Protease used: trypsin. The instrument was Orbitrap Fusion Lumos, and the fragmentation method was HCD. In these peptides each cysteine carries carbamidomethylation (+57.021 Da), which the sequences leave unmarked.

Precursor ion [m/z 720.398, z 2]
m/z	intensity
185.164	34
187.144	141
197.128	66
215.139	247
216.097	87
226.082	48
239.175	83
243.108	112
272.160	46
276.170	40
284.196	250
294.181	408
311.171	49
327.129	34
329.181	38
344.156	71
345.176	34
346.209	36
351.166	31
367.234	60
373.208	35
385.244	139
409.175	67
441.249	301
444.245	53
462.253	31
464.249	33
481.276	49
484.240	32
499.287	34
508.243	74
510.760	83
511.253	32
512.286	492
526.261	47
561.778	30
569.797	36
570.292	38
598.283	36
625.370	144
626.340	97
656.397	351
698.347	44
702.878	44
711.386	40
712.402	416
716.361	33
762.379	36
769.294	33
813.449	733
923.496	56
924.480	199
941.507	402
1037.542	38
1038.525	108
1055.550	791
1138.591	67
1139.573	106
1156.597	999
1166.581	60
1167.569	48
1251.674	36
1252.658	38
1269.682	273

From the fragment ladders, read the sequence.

With a charge of 2+, the precursor at m/z 720.398 amounts to 1438.781 Da as a neutral molecule.

In the y series, reading runs from the C-terminus and begins at water plus a proton (19.018):
y2 294.181: +275.163 = possibly F + K
y3 441.249: +147.068 = F
y4 512.286: +71.037 = A
y5 625.370: +113.084 = L/I
y6 712.402: +87.032 = S
y7 813.449: +101.047 = T
y8 941.507: +128.058 = Q
y9 1055.550: +114.043 = N
y10 1156.597: +101.047 = T
y11 1269.682: +113.085 = L/I
From the last y ion to the intact peptide (MH+): 170.11 = possibly A + V, or G + L/I

The b series goes from the N-terminus, and its starting value is a proton (1.007):
b? 284.196: +283.189 = a gap, not read here
b? 385.244: +101.048 = T
b? 499.287: +114.043 = N

These singly charged ions give only part of the sequence: <gap 170.11>LTNQTSLAF<gap 275.163>. Mass does not tell L from I, so L stands for either.

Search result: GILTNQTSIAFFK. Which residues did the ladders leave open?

170.11: GI, 170.106 by calculation
275.163: FK, 275.163 by calculation
The peptide's calculated mass is 1438.782 Da.

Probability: 99%
Peak identities: 187.144 internal LT-CO, 197.128 internal LT-H2O, 215.139 internal LT, 216.097 internal TN, 243.108 internal NQ, 272.160 internal SIA, 276.170 y2-H2O, 284.196 b3, 294.181 y2, 311.171 internal LTN-H2O, 329.181 internal LTN, 344.156 internal TNQ, 367.234 b4-H2O, 373.208 internal TSIA, 385.244 b4, 441.249 y3, 462.253 y8-H2O 2+, 481.276 b5-H2O, 499.287 b5, 512.286 y4, 569.797 y10-H2O 2+, 570.292 y10-NH3 2+, 625.370 y5, 626.340 y11-H2O 2+, 711.386 parent-H2O 2+, 712.402 y6, 813.449 y7, 923.496 y8-H2O, 924.480 y8-NH3, 941.507 y8, 1037.542 y9-H2O, 1038.525 y9-NH3, 1055.550 y9, 1138.591 y10-H2O, 1139.573 y10-NH3, 1156.597 y10, 1251.674 y11-H2O, 1252.658 y11-NH3, 1269.682 y11